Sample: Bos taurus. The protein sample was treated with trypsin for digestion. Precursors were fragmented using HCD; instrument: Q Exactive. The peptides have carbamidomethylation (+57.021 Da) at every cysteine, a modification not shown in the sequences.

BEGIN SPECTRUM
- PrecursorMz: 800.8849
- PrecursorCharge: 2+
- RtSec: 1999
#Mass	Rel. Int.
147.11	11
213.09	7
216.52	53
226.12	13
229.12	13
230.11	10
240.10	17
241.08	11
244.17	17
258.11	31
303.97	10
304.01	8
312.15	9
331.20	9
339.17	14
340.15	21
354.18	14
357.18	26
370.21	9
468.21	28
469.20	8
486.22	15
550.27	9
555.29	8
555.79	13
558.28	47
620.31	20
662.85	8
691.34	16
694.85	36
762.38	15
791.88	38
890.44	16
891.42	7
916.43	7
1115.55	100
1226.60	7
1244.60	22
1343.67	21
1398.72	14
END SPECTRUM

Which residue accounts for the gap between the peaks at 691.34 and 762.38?
Measured gap 71.04 versus residue mass 71.04: a match to alanine (A).

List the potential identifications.
QEVEPQQAAGTMSPK (very high, 99%)

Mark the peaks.
147.11 (y1), 244.17 (y2), 331.20 (y3), 620.31 (y6), 691.34 (y7), 762.38 (y8), 890.44 (y9), 1115.55 (y11), 558.28 (y11++), 1244.60 (y12), 1343.67 (y13), 258.11 (b2), 357.18 (b3), 486.22 (b4), 240.10 (b2-H2O), 241.08 (b2-NH3), 339.17 (b3-H2O), 340.15 (b3-NH3), 468.21 (b4-H2O), 230.11 (a2), 791.88 (precursor-H2O++), 226.12 (int PQ), 229.12 (int EV), 354.18 (int PQQ)

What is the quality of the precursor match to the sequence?
The m/z calculates to 800.8854, so the error is -0.6 ppm.

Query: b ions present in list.
b2, b3 and b4.

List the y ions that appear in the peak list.
y1, y2, y3, y6, y7, y8, y9, y11, y12 and y13.

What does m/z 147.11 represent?
The peak at m/z 147.11 is the ion y1, which here means the last residue (K), charge 1+.